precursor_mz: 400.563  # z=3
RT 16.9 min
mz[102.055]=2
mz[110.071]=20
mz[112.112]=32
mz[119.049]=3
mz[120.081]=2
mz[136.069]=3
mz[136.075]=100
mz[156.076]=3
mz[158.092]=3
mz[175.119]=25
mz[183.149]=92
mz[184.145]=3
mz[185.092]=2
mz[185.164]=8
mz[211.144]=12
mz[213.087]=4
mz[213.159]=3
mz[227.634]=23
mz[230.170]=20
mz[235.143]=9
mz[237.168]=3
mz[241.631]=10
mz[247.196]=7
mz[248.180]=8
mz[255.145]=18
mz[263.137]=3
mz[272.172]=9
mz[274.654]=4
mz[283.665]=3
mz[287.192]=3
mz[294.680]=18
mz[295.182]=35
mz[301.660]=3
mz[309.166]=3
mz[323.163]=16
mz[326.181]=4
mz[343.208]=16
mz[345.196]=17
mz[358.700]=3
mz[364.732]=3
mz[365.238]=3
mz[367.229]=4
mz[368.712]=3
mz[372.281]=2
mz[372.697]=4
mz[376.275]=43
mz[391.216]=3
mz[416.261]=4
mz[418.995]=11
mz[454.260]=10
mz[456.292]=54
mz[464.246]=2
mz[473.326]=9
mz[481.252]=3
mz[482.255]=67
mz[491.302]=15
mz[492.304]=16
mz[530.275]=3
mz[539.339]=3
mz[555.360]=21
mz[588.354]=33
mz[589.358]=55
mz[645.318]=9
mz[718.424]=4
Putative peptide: [TMT6plex]-DHYVIAPR
How sure: 0.99
Competing matches: n/a
Mods: a TMT 6/10/11-plex tag on the N-terminus | Formula: C52[13C]4H87N14[15N]O14 | Bond coverage: 7 of 7 | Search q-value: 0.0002 | Protein: N-acetyltransferase (DQK91_07260, A0A6P1ZIR3) | Organism: Oceanidesulfovibrio marinus | Neutral mass: 1198.667 Da
Ion assignments: y1 +R 175.119 | y2 +P 272.172 | y3 +A 343.208 | y4 +I 456.292 | y5 +V 555.360 | y6 +Y 718.424 | b1 +[TMT6plex]-D 345.196 | b2 +H 482.255 | b2++ 241.631 | b3 +Y 645.318 | b3++ 323.163 | b4++ +V 372.697 | y1-NH3 158.092 | y2-NH3 255.145 | y3-NH3 326.181 | b2-H2O 464.246 | a2 454.260 | internal VI-CO 185.164 | internal VI 213.159 | internal YV-CO 235.143 | internal YV 263.137 | immonium H 110.071 | immonium Y 136.075 | cleaved tag 230.170

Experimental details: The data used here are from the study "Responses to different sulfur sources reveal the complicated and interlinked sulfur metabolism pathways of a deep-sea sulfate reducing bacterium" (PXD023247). The sample originates from Oceanidesulfovibrio marinus. The sample: run type: fraction series; strain: CS1; material: cells. Protease for the digest: trypsin. Fragmentation by HCD; spectra measured on Q Exactive Plus.